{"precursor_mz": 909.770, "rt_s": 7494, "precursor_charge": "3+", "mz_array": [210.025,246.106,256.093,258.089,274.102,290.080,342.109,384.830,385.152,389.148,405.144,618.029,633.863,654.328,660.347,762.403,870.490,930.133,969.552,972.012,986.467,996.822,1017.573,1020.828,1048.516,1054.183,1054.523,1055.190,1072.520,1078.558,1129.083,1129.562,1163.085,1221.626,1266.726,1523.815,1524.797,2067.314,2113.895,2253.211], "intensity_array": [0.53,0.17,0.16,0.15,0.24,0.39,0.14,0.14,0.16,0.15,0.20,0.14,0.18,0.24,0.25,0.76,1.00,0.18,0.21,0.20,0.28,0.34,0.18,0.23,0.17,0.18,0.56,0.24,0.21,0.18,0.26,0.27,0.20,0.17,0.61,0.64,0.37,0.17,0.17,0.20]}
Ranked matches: {"EC[Carbamidomethyl]IC[Carbamidomethyl]EVEGQVPC[Carbamidomethyl]PSLVPLPKEMR": 0.90}
Elemental formula: C115H191N31O37S4; Calculated monoisotopic mass: 2726.2900 Da; Explained intensity: 43%; Backbone bonds with an ion: 7 of 22; Protein match: Small ribosomal subunit protein mS25 (MRPS25, P82663); Location: 138-160; Organism: Homo sapiens; Order not shown by the fragments: E1-C2, C4-V10, P11-C12, P13-L15, P17-L18, P19-R23
Explained peaks:
290.080: b2
385.152: b3-H2O
389.148: int(C[Carbamidomethyl]EV)
633.863: y11^2
654.328: int(PC[Carbamidomethyl]PSLV)
660.347: y5
762.403: y13^2
870.490: y7
969.552: y8
1163.085: y20^2
1266.726: y11
1523.815: y13

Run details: Organisms in this study: Homo sapiens and Mus musculus. Digestion protease: trypsin. Instrument: Q Exactive.